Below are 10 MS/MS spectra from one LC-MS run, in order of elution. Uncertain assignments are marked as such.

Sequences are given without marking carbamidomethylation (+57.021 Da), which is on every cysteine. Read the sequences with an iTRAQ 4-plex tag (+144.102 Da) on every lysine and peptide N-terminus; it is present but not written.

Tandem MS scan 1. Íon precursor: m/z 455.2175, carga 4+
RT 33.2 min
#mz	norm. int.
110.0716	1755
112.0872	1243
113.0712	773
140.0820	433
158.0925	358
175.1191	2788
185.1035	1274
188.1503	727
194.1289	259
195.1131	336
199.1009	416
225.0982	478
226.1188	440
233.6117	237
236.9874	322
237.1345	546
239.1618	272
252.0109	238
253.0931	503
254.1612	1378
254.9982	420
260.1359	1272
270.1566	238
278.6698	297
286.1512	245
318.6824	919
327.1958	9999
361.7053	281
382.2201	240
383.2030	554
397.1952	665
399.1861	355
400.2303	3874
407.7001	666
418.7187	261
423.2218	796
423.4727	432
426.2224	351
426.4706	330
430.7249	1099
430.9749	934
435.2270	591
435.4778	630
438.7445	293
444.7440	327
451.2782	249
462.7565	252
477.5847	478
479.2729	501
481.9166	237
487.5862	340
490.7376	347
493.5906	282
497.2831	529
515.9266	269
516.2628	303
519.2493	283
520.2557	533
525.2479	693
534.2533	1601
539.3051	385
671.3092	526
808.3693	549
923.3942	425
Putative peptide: DHSSSRPSS(+79.97)PRPQR
Estimated probability: 90%
Theoretical neutral mass: 1816.8452 Da
Precursor error: -2.3 ppm
Intensity explained: 68%
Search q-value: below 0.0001
Organism: Mus musculus
Interpreted peaks:
m/z 175.1191: y1
m/z 400.2303: y3
m/z 278.6698: y4^2
m/z 327.1958: y5^2
m/z 260.1359: b1
m/z 397.1952: b2
m/z 199.1009: b2^2
m/z 407.7001: b6^2
m/z 158.0925: y1-NH3
m/z 286.1512: y2-NH3
m/z 382.2201: y3-H2O
m/z 383.2030: y3-NH3
m/z 539.3051: y4-NH3
m/z 270.1566: y4-NH3^2
m/z 318.6824: y5-NH3^2
m/z 361.7053: y6-H3PO4^2
m/z 233.6117: b3-H2O^2
m/z 399.1861: b6-NH3^2
m/z 490.7376: b8-H2O^2
m/z 534.2533: b9-H3PO4^2
m/z 430.7249: precursor-H3PO4^4
m/z 225.0982: int(HS)
m/z 226.1188: int(PQ)
m/z 254.1612: int(RP)
m/z 479.2729: int(PRPQ)
m/z 110.0716: H immonium
m/z 112.0872: R-NH3 immonium
m/z 430.9749: precursor-H3PO4^4 M+1

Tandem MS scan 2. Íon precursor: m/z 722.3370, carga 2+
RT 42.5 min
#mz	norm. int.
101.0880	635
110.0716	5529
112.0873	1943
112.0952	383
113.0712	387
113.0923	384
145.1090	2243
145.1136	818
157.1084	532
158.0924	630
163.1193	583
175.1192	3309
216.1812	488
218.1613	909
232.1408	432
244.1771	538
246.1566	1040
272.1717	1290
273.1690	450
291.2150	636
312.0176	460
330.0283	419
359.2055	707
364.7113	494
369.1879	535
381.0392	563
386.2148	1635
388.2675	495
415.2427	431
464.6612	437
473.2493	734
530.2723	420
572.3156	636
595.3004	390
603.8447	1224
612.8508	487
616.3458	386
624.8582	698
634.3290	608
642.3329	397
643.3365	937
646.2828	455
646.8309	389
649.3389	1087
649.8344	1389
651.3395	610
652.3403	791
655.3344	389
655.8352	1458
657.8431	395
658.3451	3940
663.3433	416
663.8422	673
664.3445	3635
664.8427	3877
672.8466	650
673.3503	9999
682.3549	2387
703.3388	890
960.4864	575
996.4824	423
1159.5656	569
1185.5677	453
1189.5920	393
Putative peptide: TSS(+79.97)SERVSPGGR
Estimated probability: 55%
Could also be: TSSS(+79.97)ERVSPGGR (35%); TS(+79.97)SSERVSPGGR (5%)
The fragments leave the site open.
Organism: Mus musculus
Interpreted peaks (top candidate):
m/z 175.1192: y1
m/z 232.1408: y2
m/z 386.2148: y4
m/z 473.2493: y5
m/z 572.3156: y6
m/z 364.7113: y7^2
m/z 246.1566: b1
m/z 157.1084: y1-H2O
m/z 158.0924: y1-NH3
m/z 369.1879: y4-NH3
m/z 960.4864: b8-H3PO4
m/z 218.1613: a1
m/z 673.3503: precursor-H3PO4^2
m/z 112.0873: R-NH3 immonium
m/z 145.1090: whole tag
m/z 113.0923: R-NH3 immonium M+1

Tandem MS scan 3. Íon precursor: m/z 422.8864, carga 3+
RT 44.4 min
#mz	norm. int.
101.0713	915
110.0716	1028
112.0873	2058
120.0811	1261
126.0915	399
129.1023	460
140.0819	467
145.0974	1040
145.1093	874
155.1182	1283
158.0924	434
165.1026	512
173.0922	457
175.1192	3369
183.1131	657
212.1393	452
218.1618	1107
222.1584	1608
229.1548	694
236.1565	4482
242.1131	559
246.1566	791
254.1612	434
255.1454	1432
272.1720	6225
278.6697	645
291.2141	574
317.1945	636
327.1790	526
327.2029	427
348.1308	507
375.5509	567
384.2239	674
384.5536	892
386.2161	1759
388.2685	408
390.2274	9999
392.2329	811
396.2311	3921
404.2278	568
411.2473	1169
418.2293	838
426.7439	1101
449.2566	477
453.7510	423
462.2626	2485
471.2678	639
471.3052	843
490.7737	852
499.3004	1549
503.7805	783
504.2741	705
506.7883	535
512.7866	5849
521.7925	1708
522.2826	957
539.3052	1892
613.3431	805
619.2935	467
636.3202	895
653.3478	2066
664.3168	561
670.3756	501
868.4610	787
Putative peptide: TAS(+79.97)LNQRPR
Estimated probability: 99%
Theoretical neutral mass: 1265.6363 Da
Precursor error: +0.8 ppm
Intensity explained: 52%
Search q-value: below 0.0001
Interpreted peaks:
m/z 175.1192: y1
m/z 272.1720: y2
m/z 278.6697: y4^2
m/z 670.3756: y5
m/z 392.2329: y6^2
m/z 246.1566: b1
m/z 317.1945: b2
m/z 158.0924: y1-NH3
m/z 254.1612: y2-H2O
m/z 255.1454: y2-NH3
m/z 411.2473: y3-NH3
m/z 539.3052: y4-NH3
m/z 653.3478: y5-NH3
m/z 327.1790: y5-NH3^2
m/z 426.7439: y7-H3PO4^2
m/z 462.2626: y8-H3PO4^2
m/z 386.2161: b3-H3PO4
m/z 499.3004: b4-H3PO4
m/z 613.3431: b5-H3PO4
m/z 449.2566: b7-H3PO4^2
m/z 218.1618: a1
m/z 390.2274: precursor-H3PO4^3
m/z 101.0713: Q immonium
m/z 112.0873: R-NH3 immonium
m/z 145.1093: whole tag

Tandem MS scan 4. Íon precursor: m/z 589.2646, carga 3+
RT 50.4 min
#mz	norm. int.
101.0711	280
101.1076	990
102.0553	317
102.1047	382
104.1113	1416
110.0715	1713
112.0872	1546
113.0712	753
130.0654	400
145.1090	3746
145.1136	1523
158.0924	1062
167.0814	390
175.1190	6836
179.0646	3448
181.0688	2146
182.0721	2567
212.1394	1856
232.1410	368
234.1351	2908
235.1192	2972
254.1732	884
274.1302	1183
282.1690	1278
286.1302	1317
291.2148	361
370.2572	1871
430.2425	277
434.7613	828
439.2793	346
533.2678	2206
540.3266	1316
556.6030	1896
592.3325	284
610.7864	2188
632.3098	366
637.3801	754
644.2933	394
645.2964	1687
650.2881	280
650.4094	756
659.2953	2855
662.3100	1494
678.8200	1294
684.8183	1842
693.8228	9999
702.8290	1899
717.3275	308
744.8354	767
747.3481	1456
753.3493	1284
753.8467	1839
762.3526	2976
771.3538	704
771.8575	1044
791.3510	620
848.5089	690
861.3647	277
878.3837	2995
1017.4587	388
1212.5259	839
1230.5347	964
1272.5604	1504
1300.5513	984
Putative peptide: HPS(+79.97)WRSEETQER
Estimated probability: 99%
Theoretical neutral mass: 1764.7703 Da
Precursor error: +1.0 ppm
Intensity explained: 43%
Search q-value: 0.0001
Organism: Mus musculus
Interpreted peaks:
m/z 175.1190: y1
m/z 533.2678: y4
m/z 662.3100: y5
m/z 791.3510: y6
m/z 878.3837: y7
m/z 610.7864: y9^2
m/z 282.1690: b1
m/z 158.0924: y1-NH3
m/z 644.2933: y5-H2O
m/z 861.3647: y7-NH3
m/z 1017.4587: y8-NH3
m/z 693.8228: y11-H3PO4^2
m/z 747.3481: b11-H3PO4^2
m/z 254.1732: a1
m/z 556.6030: precursor-H3PO4^3
m/z 101.0711: Q immonium
m/z 102.0553: E immonium
m/z 110.0715: H immonium
m/z 112.0872: R-NH3 immonium
m/z 145.1090: whole tag

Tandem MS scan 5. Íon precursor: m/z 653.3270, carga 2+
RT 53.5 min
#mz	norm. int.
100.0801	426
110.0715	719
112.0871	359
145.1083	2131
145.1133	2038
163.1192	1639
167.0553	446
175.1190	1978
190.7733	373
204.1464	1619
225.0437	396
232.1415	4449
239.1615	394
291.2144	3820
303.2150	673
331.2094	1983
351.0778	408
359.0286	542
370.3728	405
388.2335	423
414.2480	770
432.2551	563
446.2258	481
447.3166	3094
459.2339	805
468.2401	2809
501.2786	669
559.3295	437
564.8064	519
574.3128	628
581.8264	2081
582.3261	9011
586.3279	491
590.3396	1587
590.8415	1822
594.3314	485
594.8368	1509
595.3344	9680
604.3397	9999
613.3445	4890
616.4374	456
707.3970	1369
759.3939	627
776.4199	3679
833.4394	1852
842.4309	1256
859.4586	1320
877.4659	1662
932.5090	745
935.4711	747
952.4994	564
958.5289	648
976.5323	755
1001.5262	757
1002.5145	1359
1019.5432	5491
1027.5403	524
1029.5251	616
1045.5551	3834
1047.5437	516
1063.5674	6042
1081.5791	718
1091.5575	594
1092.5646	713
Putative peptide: SVTS(+79.97)MERK
Estimated probability: 99%
Theoretical neutral mass: 1304.6403 Da
Precursor error: -0.7 ppm
Intensity explained: 34%
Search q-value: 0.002
Organism: Mus musculus
Interpreted peaks:
m/z 291.2144: y1
m/z 447.3166: y2
m/z 707.3970: y4
m/z 232.1415: b1
m/z 331.2094: b2
m/z 432.2551: b3
m/z 559.3295: y3-NH3
m/z 776.4199: y5-H3PO4
m/z 877.4659: y6-H3PO4
m/z 976.5323: y7-H3PO4
m/z 414.2480: b3-H2O
m/z 501.2786: b4-H3PO4
m/z 459.2339: b7-H3PO4^2
m/z 204.1464: a1
m/z 303.2150: a2
m/z 604.3397: precursor-H3PO4^2
m/z 112.0871: R-NH3 immonium
m/z 145.1083: whole tag

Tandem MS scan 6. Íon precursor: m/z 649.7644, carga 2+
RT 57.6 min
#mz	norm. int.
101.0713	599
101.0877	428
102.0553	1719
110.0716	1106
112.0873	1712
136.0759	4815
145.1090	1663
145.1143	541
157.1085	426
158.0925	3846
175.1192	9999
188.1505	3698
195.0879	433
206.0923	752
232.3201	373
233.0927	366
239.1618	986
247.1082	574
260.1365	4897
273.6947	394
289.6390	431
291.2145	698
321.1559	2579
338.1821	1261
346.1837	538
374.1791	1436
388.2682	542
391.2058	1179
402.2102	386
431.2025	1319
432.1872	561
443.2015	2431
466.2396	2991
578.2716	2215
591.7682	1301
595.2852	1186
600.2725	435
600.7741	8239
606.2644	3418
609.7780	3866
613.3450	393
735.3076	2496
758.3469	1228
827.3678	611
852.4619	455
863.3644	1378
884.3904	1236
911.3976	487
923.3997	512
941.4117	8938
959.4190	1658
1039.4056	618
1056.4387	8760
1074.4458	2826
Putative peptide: DGGS(+79.97)YEQYR
Estimated probability: 99%
Theoretical neutral mass: 1297.5098 Da
Precursor error: +3.4 ppm
Intensity explained: 65%
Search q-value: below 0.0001
Organism: Mus musculus
Interpreted peaks:
m/z 175.1192: y1
m/z 338.1821: y2
m/z 466.2396: y3
m/z 595.2852: y4
m/z 758.3469: y5
m/z 260.1365: b1
m/z 374.1791: b3
m/z 157.1085: y1-H2O
m/z 158.0925: y1-NH3
m/z 321.1559: y2-NH3
m/z 827.3678: y6-H3PO4
m/z 884.3904: y7-H3PO4
m/z 941.4117: y8-H3PO4
m/z 443.2015: b4-H3PO4
m/z 606.2644: b5-H3PO4
m/z 735.3076: b6-H3PO4
m/z 863.3644: b7-H3PO4
m/z 346.1837: a3
m/z 600.7741: precursor-H3PO4^2
m/z 101.0713: Q immonium
m/z 102.0553: E immonium
m/z 112.0873: R-NH3 immonium
m/z 136.0759: Y immonium
m/z 145.1090: whole tag

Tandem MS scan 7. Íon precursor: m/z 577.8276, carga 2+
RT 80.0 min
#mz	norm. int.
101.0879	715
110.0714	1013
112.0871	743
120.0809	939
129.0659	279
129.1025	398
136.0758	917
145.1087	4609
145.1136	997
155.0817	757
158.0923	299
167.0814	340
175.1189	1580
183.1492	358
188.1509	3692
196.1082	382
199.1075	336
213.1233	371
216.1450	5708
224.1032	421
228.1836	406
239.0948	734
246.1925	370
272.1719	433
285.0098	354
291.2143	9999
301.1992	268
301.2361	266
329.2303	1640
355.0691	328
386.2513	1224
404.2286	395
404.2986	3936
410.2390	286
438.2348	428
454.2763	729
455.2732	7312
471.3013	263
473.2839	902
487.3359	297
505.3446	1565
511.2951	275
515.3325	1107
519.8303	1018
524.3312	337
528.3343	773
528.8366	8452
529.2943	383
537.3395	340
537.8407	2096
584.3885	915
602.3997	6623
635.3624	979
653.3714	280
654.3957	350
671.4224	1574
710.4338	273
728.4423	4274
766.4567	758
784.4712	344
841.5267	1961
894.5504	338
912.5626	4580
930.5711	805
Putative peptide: ALGS(+79.97)PTLK
Estimated probability: 99%
Theoretical neutral mass: 1153.6352 Da
Precursor error: +4.7 ppm
Intensity explained: 68%
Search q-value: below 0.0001
Organism: Mus musculus
Interpreted peaks:
m/z 291.2143: y1
m/z 404.2986: y2
m/z 505.3446: y3
m/z 602.3997: y4
m/z 216.1450: b1
m/z 329.2303: b2
m/z 386.2513: b3
m/z 487.3359: y3-H2O
m/z 584.3885: y4-H2O
m/z 671.4224: y5-H3PO4
m/z 728.4423: y6-H3PO4
m/z 841.5267: y7-H3PO4
m/z 455.2732: b4-H3PO4
m/z 653.3714: b6-H3PO4
m/z 766.4567: b7-H3PO4
m/z 188.1509: a1
m/z 301.2361: a2
m/z 528.8366: precursor-H3PO4^2
m/z 199.1075: int(PT)
m/z 145.1087: whole tag

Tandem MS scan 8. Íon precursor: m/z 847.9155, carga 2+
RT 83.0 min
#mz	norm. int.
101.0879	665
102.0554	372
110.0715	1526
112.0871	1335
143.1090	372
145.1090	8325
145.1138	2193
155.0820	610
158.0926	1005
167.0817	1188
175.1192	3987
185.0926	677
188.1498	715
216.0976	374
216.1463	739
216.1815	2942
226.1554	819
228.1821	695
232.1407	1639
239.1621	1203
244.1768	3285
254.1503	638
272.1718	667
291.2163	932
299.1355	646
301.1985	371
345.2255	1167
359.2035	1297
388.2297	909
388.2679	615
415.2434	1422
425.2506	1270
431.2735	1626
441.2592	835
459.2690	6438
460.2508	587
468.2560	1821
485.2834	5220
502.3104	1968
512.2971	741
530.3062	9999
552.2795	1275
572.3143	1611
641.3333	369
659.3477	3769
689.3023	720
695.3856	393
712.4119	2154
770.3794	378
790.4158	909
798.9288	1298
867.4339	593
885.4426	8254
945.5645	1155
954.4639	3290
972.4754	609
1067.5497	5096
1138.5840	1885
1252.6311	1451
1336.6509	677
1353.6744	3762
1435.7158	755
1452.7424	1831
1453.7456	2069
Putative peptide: VTNAIS(+79.97)PESSPGVGR
Estimated probability: 99%
Theoretical neutral mass: 1693.8158 Da
Precursor error: +0.4 ppm
Intensity explained: 77%
Organism: Mus musculus
Interpreted peaks:
m/z 175.1192: y1
m/z 232.1407: y2
m/z 388.2297: y4
m/z 485.2834: y5
m/z 572.3143: y6
m/z 659.3477: y7
m/z 885.4426: y9
m/z 244.1768: b1
m/z 345.2255: b2
m/z 459.2690: b3
m/z 530.3062: b4
m/z 158.0926: y1-NH3
m/z 468.2560: y5-NH3
m/z 641.3333: y7-H2O
m/z 770.3794: y8-H2O
m/z 867.4339: y9-H2O
m/z 954.4639: y10-H3PO4
m/z 1067.5497: y11-H3PO4
m/z 1138.5840: y12-H3PO4
m/z 1252.6311: y13-H3PO4
m/z 1353.6744: y14-H3PO4
m/z 441.2592: b3-H2O
m/z 512.2971: b4-H2O
m/z 712.4119: b6-H3PO4
m/z 216.1815: a1
m/z 431.2735: a3
m/z 502.3104: a4
m/z 798.9288: precursor-H3PO4^2
m/z 155.0820: int(PG)
m/z 167.0817: int(SP-H2O)
m/z 185.0926: int(SP)
m/z 216.0976: int(TN)
m/z 254.1503: int(PGV)
m/z 102.0554: E immonium
m/z 112.0871: R-NH3 immonium
m/z 145.1090: whole tag

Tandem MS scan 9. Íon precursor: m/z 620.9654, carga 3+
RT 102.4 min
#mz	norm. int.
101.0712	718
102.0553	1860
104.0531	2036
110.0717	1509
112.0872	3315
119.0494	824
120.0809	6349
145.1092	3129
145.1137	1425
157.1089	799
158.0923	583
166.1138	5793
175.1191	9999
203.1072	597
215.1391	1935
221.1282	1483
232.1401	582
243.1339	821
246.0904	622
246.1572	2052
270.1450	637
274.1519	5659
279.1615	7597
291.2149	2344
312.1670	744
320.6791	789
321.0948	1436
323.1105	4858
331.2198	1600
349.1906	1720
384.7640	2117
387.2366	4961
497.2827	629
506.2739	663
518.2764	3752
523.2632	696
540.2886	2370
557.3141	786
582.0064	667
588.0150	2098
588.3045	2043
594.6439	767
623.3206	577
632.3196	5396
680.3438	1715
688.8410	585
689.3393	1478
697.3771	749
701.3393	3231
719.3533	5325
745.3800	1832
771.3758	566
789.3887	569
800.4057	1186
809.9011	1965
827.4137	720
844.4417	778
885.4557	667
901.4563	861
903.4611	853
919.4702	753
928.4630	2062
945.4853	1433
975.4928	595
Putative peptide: EIMNSVTFGT(+79.97)PERR
Estimated probability: 99%
Theoretical neutral mass: 1859.8723 Da
Precursor error: +1.1 ppm
Intensity explained: 70%
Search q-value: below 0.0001
Organism: Mus musculus
Interpreted peaks:
m/z 175.1191: y1
m/z 331.2198: y2
m/z 166.1138: y2^2
m/z 557.3141: y4
m/z 279.1615: y4^2
m/z 274.1519: b1
m/z 387.2366: b2
m/z 518.2764: b3
m/z 632.3196: b4
m/z 719.3533: b5
m/z 919.4702: b7
m/z 157.1089: y1-H2O
m/z 158.0923: y1-NH3
m/z 540.2886: y4-NH3
m/z 320.6791: y5-H3PO4^2
m/z 697.3771: y6-H3PO4
m/z 349.1906: y6-H3PO4^2
m/z 844.4417: y7-H3PO4
m/z 945.4853: y8-H3PO4
m/z 623.3206: y11-H3PO4^2
m/z 688.8410: y12-H3PO4^2
m/z 745.3800: y13-H3PO4^2
m/z 701.3393: b5-H2O
m/z 800.4057: b6-H2O
m/z 901.4563: b7-H2O
m/z 246.1572: a1
m/z 588.3045: precursor-H3PO4^3
m/z 246.0904: int(MN)
m/z 102.0553: E immonium
m/z 104.0531: M immonium
m/z 112.0872: R-NH3 immonium
m/z 120.0809: F immonium
m/z 145.1092: whole tag

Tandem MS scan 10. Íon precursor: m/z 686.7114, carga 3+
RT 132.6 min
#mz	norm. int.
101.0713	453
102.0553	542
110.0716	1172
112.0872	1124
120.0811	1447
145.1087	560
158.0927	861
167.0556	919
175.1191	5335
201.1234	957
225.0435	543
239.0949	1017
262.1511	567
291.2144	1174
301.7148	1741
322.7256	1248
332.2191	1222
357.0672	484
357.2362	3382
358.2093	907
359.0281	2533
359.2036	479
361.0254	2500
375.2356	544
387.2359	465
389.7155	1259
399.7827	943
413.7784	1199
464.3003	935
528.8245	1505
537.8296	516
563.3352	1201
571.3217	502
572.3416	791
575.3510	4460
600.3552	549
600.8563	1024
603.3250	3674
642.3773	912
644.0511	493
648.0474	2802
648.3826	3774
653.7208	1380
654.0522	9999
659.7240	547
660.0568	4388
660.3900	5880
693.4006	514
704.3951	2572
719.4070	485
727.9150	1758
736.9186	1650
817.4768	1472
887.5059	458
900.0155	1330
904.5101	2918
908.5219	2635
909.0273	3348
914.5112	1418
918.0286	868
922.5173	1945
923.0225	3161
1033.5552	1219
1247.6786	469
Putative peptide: AKRS(+79.97)LTESLESILSR
Estimated probability: 99%
Theoretical neutral mass: 2057.1126 Da
Precursor error: -0.1 ppm
Intensity explained: 41%
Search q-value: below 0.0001
Organism: Mus musculus
Interpreted peaks:
m/z 175.1191: y1
m/z 262.1511: y2
m/z 375.2356: y3
m/z 575.3510: y5
m/z 704.3951: y6
m/z 817.4768: y7
m/z 904.5101: y8
m/z 1033.5552: y9
m/z 1247.6786: y11
m/z 322.7256: b3^2
m/z 158.0927: y1-NH3
m/z 358.2093: y3-NH3
m/z 357.2362: b4-H3PO4^2
m/z 413.7784: b5-H3PO4^2
m/z 464.3003: b6-H3PO4^2
m/z 528.8245: b7-H3PO4^2
m/z 572.3416: b8-H3PO4^2
m/z 693.4006: b10-H3PO4^2
m/z 736.9186: b11-H3PO4^2
m/z 654.0522: precursor-H3PO4^3
m/z 102.0553: E immonium
m/z 112.0872: R-NH3 immonium
m/z 145.1087: whole tag

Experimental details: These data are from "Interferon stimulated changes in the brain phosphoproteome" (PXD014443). organism=Mus musculus. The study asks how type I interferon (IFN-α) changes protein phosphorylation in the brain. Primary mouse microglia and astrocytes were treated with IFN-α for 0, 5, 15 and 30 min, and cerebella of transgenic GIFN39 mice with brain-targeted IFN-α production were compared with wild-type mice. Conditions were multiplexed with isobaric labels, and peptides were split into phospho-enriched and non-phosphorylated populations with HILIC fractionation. Sample details: material: primary astrocytes; extract: singly phosphorylated peptides; fraction: 2. For digestion, trypsin was used. The instrument used was Q Exactive.